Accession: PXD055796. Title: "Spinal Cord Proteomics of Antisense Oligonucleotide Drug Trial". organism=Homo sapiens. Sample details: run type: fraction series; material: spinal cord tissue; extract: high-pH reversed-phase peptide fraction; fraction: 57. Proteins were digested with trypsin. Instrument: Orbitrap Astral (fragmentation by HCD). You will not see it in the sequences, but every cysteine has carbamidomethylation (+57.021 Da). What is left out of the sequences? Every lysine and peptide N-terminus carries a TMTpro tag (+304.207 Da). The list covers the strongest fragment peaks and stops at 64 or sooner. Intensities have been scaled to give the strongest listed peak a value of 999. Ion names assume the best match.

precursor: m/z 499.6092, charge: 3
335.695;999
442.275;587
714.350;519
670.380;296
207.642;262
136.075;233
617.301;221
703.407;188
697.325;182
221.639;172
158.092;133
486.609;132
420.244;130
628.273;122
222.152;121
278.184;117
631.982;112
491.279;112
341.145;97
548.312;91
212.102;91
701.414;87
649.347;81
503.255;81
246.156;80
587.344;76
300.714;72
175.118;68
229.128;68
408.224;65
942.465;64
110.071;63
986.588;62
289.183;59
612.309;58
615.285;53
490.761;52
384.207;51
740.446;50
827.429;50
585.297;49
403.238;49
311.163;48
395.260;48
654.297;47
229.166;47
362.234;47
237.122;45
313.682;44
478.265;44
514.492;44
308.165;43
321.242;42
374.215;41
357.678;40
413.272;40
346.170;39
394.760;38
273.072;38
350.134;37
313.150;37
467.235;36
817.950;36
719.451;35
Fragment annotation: 335.695 b3++ | 442.275 b1 | 714.350 y6 | 670.380 b3 | 617.301 y5 | 697.325 y6-NH3 | 221.639 b1++ | 158.092 y1-NH3 | 278.184 b2++ | 341.145 internal-PNE | 212.102 internal-PN | 503.255 y4 | 246.156 y2 | 175.118 y1 | 229.128 y2-NH3 | 942.465 y8 | 110.071 imm H | 827.429 y7 | 374.215 y3 | 357.678 y6++
Possible sequences:
1) HIDLPNEQAR (99%)
PTMs: only the fixed ones; Formula: C58[13C]7H106N18[15N]2O20; Calculated mass: 1495.8068 Da; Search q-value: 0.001; Protein: 26S proteasome regulatory subunit 10B (PSMC6, P62333); Residues: 300-309; Taxon: Homo sapiens; Observed mass: 1495.806 Da; Peptide ends: one end was not made by the enzyme; Residues the ladder does not order: none